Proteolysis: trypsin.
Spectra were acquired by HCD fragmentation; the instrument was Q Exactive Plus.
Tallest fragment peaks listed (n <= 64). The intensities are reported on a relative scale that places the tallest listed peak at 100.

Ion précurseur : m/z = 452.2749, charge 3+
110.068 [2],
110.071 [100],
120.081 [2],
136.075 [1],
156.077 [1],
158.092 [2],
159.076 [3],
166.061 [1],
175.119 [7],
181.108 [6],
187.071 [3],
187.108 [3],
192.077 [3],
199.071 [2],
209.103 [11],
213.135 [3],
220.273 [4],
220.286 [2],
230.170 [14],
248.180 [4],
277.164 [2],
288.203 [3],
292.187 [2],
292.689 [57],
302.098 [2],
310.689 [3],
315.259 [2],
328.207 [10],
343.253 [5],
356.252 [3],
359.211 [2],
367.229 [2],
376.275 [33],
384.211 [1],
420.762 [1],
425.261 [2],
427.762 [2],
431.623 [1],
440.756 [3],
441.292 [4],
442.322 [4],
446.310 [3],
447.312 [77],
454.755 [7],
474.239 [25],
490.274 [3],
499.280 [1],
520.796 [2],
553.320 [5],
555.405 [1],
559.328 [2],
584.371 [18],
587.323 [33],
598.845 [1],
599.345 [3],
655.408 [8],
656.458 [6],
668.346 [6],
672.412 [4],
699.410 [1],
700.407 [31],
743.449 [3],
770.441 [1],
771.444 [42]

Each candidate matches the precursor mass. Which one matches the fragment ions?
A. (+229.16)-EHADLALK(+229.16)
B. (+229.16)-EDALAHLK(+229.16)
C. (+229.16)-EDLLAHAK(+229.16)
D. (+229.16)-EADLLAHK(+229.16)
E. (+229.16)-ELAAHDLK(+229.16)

Best fit: C

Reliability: 0.99
Matched peaks: Imm-H = 110.071; internal-AH-CO = 181.108; internal-AH = 209.103; intact tag = 230.170; y3++ = 292.689; y4++ = 328.207; b1 = 359.211; y1 = 376.275; y6++ = 441.292; y2 = 447.312; b6++ = 454.755; b2 = 474.239; b7++ = 490.274; a3 = 559.328; y3 = 584.371; b3 = 587.323; y4 = 655.408; a4 = 672.412; b4 = 700.407; a5 = 743.449; b5 = 771.444